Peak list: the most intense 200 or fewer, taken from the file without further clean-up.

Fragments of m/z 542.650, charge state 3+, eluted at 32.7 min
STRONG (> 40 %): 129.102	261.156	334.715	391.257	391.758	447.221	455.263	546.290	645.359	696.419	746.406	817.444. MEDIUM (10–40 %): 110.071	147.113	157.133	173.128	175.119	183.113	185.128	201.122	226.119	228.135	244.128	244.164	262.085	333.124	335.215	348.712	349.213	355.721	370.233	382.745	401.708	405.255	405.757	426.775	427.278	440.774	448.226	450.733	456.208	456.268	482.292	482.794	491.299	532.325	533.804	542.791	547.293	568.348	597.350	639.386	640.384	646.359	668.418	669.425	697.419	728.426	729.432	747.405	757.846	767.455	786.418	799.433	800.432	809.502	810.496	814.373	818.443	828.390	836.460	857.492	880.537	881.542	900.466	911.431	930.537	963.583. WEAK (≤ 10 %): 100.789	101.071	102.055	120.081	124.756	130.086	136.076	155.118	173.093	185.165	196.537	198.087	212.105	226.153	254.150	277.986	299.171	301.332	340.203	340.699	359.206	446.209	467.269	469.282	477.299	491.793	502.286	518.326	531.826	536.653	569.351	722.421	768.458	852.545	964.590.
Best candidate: TKRPNVLATVVGENK, almost certain, 99%
Molecular formula: C70H124N22O22
Theoretical neutral mass: 1624.9261 Da
Backbone bonds with an ion: 9 of 14
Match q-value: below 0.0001
Source protein: Serine aminopeptidase S33 domain-containing protein (TGME49_286580, S8F5C0)
Position in protein: 428-442
Taxon: Toxoplasma gondii
Precursor neutral mass: 1624.928 Da
Identified fragments:
* 102.055 = imm. E
* 129.102 = y1-H2O
* 130.086 = y1-NH3
* 147.113 = y1
* 244.128 = y2-NH3
* 261.156 = y2
* 340.203 = b6-NH3++
* 348.712 = b6++
* 349.213 = b6++ isotope
* 405.255 = b7++
* 405.757 = b7++ isotope
* 440.774 = b8++
* 447.221 = y4
* 448.226 = y4 isotope
* 482.292 = b9-H2O++
* 491.299 = b9++
* 531.826 = b10-H2O++
* 532.325 = b10-NH3++
* 536.653 = p-H2O+++
* 546.290 = y5
* 547.293 = y5 isotope
* 569.351 = a5
* 597.350 = b5
* 645.359 = y6
* 646.359 = y6 isotope
* 668.418 = a6
* 669.425 = a6 isotope
* 696.419 = b6
* 697.419 = b6 isotope
* 746.406 = y7
* 747.405 = y7 isotope
* 799.433 = y8-H2O
* 800.432 = y8-H2O isotope
* 809.502 = b7
* 817.444 = y8
* 818.443 = y8 isotope
* 852.545 = a8
* 880.537 = b8
* 881.542 = b8 isotope
* 930.537 = y9
* 963.583 = b9-H2O
* 964.590 = b9-H2O isotope
Another precursor seems to contribute: ALNM[Oxidation]AIPGGPK, charge 2, m/z 542.80; its peaks: b2 185.128, y2 244.164, b3 299.171, b4 446.209, y5 455.263, y6 568.348, y7 639.386, y8 786.418, y9 900.466

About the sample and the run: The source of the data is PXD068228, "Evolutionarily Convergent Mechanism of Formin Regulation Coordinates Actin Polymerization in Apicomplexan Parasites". The material is from Toxoplasma gondii ME49. Sample conditions: strain: ME49; extract: in-gel tryptic digest. Cleavage enzyme: trypsin. The mass spectrometer was Orbitrap Eclipse.